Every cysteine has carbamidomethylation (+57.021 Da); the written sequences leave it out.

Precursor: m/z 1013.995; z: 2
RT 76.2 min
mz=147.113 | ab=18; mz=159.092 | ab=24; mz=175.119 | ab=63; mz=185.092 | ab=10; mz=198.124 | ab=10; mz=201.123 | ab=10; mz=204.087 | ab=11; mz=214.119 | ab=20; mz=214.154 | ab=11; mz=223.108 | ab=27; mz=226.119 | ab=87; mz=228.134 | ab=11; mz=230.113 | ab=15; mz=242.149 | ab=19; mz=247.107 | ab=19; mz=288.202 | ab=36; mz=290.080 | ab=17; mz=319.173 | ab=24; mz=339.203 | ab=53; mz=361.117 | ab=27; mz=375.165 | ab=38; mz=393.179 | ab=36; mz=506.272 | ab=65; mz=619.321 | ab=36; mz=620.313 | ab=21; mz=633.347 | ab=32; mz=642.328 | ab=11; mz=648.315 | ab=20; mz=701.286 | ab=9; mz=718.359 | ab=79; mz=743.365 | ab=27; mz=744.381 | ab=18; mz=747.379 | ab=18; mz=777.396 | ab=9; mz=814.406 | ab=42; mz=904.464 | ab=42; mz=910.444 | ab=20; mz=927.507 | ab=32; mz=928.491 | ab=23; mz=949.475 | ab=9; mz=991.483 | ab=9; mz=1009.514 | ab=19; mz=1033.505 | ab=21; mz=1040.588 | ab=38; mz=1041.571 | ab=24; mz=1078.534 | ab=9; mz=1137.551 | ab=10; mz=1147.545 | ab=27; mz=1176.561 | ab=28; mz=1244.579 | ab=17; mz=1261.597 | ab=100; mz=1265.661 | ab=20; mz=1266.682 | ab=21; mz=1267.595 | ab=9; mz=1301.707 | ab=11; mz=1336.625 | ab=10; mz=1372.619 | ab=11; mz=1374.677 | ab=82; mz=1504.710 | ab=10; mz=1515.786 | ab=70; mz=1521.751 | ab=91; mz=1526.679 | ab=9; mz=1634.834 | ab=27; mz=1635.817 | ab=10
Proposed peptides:
#1 YTQIFINNEWVNSVSGR (90%)
Formula: C91H135N25O28; Calculated mass: 2025.9908 Da; Backbone bonds with an ion: 10 of 16; Protein match: Omega-crystallin (DPMN_103498, A0A9D4K2E0)
Ion assignments:
mz=147.113 | ab=18 | assignment=none; mz=159.092 | ab=24 | assignment=immonium W; mz=175.119 | ab=63 | assignment=y1; mz=185.092 | ab=10 | assignment=none; mz=198.124 | ab=10 | assignment=none; mz=201.123 | ab=10 | assignment=none; mz=204.087 | ab=11 | assignment=none; mz=214.119 | ab=20 | assignment=none; mz=214.154 | ab=11 | assignment=none; mz=223.108 | ab=27 | assignment=none; mz=226.119 | ab=87 | assignment=none; mz=228.134 | ab=11 | assignment=none; mz=230.113 | ab=15 | assignment=none; mz=242.149 | ab=19 | assignment=none; mz=247.107 | ab=19 | assignment=b2-H2O; mz=288.202 | ab=36 | assignment=none; mz=290.080 | ab=17 | assignment=none; mz=319.173 | ab=24 | assignment=y3; mz=339.203 | ab=53 | assignment=none; mz=361.117 | ab=27 | assignment=none; mz=375.165 | ab=38 | assignment=b3-H2O; mz=393.179 | ab=36 | assignment=b3; mz=506.272 | ab=65 | assignment=none; mz=619.321 | ab=36 | assignment=y6; mz=620.313 | ab=21 | assignment=none; mz=633.347 | ab=32 | assignment=none; mz=642.328 | ab=11 | assignment=none; mz=648.315 | ab=20 | assignment=none; mz=701.286 | ab=9 | assignment=none; mz=718.359 | ab=79 | assignment=none; mz=743.365 | ab=27 | assignment=none; mz=744.381 | ab=18 | assignment=none; mz=747.379 | ab=18 | assignment=none; mz=777.396 | ab=9 | assignment=none; mz=814.406 | ab=42 | assignment=none; mz=904.464 | ab=42 | assignment=y8; mz=910.444 | ab=20 | assignment=none; mz=927.507 | ab=32 | assignment=none; mz=928.491 | ab=23 | assignment=none; mz=949.475 | ab=9 | assignment=none; mz=991.483 | ab=9 | assignment=none; mz=1009.514 | ab=19 | assignment=none; mz=1033.505 | ab=21 | assignment=y9; mz=1040.588 | ab=38 | assignment=none; mz=1041.571 | ab=24 | assignment=none; mz=1078.534 | ab=9 | assignment=none; mz=1137.551 | ab=10 | assignment=none; mz=1147.545 | ab=27 | assignment=y10; mz=1176.561 | ab=28 | assignment=none; mz=1244.579 | ab=17 | assignment=y11-NH3; mz=1261.597 | ab=100 | assignment=y11; mz=1265.661 | ab=20 | assignment=none; mz=1266.682 | ab=21 | assignment=none; mz=1267.595 | ab=9 | assignment=none; mz=1301.707 | ab=11 | assignment=none; mz=1336.625 | ab=10 | assignment=none; mz=1372.619 | ab=11 | assignment=none; mz=1374.677 | ab=82 | assignment=y12; mz=1504.710 | ab=10 | assignment=b12-H2O; mz=1515.786 | ab=70 | assignment=none; mz=1521.751 | ab=91 | assignment=y13; mz=1526.679 | ab=9 | assignment=none; mz=1634.834 | ab=27 | assignment=y14; mz=1635.817 | ab=10 | assignment=none

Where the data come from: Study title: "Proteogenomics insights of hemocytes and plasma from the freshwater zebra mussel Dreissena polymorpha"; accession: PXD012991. The biological source of the sample is Dreissena polymorpha. Protease: trypsin. Data acquired on Q Exactive.